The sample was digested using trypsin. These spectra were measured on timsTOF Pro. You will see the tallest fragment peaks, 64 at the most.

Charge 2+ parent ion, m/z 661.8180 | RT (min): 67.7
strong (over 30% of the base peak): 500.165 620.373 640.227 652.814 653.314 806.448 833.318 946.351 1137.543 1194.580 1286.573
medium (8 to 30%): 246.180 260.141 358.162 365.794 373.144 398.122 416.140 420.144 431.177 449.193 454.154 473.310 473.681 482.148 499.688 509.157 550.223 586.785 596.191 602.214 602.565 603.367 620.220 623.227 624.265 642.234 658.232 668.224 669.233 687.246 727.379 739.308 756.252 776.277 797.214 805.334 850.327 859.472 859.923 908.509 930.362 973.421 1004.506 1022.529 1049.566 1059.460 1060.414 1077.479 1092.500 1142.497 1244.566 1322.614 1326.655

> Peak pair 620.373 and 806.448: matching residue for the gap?
The two peaks differ by 186.075; this matches tryptophan (W), residue mass 186.079.

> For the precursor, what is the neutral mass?
It is 1321.621 Da, since (m/z − 1.00728) × 2 gives that value.

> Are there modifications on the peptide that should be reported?
No modifications to list.

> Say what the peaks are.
{"246.180": "y2", "473.310": "y4", "620.373": "y5", "806.448": "y6", "1022.529": "y8", "1137.543": "y9", "1194.580": "y10", "416.140": "b4", "850.327": "b7", "1077.479": "b9", "1004.506": "y8-H2O", "500.165": "b5-NH3", "833.318": "b7-NH3", "946.351": "b8-H2O", "1059.460": "b9-H2O", "652.814": "p-H2O++", "653.314": "p-NH3++"}

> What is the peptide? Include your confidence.
QGDDTWFNIVK
Confidence: 0.99
Other possibilities: none in contention

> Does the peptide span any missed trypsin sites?
There are none.

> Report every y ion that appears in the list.
y2, y4, y5, y6, y8, y9 and y10.